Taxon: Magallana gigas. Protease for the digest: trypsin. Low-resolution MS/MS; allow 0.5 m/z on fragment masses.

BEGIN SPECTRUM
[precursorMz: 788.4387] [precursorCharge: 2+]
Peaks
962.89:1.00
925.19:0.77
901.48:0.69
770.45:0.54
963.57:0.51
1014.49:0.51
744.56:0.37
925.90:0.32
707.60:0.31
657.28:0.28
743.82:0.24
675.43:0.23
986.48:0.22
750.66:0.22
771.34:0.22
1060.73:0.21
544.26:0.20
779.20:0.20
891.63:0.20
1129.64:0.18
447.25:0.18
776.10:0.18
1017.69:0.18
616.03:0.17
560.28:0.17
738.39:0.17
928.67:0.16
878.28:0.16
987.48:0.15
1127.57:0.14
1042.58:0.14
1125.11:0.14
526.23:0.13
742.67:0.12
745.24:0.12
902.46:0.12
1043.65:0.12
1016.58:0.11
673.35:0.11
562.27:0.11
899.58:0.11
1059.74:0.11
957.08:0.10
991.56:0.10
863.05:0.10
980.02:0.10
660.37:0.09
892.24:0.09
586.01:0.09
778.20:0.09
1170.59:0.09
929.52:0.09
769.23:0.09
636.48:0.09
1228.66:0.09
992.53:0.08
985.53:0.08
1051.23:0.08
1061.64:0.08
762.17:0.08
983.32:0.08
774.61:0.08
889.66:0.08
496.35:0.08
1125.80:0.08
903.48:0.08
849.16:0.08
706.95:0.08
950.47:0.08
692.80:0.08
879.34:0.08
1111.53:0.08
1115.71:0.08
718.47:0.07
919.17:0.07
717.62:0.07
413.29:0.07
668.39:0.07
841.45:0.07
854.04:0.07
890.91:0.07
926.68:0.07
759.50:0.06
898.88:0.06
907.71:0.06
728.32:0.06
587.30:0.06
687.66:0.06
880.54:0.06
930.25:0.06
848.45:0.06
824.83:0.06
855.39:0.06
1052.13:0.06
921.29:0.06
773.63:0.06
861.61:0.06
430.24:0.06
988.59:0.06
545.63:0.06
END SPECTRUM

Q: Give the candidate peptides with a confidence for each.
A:
1. EFATLIIDILNDAK (90%)

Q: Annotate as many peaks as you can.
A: 430.24 is y4-NH3 | 447.25 is y4 | 544.26 is b5-H2O | 560.28 is y5 | 562.27 is b5 | 657.28 is b6-H2O | 673.35 is y6 | 675.43 is b6 | 770.45 is b7-H2O | 901.48 is y8 | 902.46 is y8 isotope | 1014.49 is y9 | 1016.58 is b9 | 1111.53 is b10-H2O | 1127.57 is y10 | 1129.64 is b10 | 1228.66 is y11

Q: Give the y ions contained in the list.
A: y4, y5, y6, y8, y9, y10 and y11.

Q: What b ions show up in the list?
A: b5, b6, b9 and b10.